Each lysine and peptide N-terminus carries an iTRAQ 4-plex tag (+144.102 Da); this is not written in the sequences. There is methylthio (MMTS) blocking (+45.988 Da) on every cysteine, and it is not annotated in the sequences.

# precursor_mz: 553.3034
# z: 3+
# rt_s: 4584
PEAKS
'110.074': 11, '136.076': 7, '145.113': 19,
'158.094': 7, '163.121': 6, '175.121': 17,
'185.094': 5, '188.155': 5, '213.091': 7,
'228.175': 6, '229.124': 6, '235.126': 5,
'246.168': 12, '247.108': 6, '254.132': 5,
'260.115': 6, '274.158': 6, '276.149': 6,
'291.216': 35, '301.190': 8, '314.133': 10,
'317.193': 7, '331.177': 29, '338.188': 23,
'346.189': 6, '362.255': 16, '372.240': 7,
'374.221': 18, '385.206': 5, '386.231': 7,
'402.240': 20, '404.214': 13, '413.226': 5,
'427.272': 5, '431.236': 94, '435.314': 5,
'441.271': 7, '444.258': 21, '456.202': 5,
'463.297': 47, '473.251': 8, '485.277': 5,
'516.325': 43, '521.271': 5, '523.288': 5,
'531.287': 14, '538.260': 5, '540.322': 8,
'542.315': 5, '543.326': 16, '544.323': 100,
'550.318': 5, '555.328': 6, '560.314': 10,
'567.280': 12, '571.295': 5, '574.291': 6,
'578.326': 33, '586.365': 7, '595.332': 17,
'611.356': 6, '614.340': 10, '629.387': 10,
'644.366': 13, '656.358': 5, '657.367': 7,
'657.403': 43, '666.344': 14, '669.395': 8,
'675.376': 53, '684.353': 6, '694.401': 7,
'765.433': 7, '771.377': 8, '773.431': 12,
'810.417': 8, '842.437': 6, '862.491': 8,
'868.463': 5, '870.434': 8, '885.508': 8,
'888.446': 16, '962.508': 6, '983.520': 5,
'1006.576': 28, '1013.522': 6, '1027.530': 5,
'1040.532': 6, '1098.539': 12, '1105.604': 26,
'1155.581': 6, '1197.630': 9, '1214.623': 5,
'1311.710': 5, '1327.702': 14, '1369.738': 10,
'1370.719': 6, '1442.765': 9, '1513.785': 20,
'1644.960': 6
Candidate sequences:
1. ADIVARDELEGGLR (prob. 0.99)
Modifications: only the fixed ones
Molecular formula: C67[13C]3H120N21[15N]O24
Calculated mass: 1656.8917 Da
Precursor error: -2.0 ppm
Explained intensity: 17%
Bond coverage: 11 of 13
Taxon: Acidithiobacillus ferrooxidans
Stretches of unproven order: A5-R6
Assigned peaks: b2 = 331.177 | b3 = 444.258 | y4 = 402.240 | y1 = 175.121 | b4 = 543.326 | y8 = 888.446 | y5 = 531.287 | y6 = 644.366 | y10-NH3 = 1098.539 | y11-NH3 = 1197.630 | y13 = 1442.765 | b7 = 885.508 | y8-H2O = 870.434 | y1-NH3 = 158.094 | b12 = 1370.719 | b7-NH3 = 868.463 | a1 = 188.155 | y9-NH3 = 1027.530

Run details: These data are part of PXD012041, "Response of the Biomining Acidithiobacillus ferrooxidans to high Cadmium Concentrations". The material is from Acidithiobacillus ferrooxidans ATCC 53993. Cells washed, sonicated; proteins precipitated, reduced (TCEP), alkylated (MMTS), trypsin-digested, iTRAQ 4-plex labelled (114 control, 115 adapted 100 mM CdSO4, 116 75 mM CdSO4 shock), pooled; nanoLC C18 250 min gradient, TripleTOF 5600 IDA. The sample: strain: ATCC 53993; material: cells; itraq mix: control (114), adapted to 100 mM CdSO4 (115), 60 min shock in 75 mM CdSO4 (116). Protease for the digest: trypsin. Acquisition instrument: TripleTOF 5600.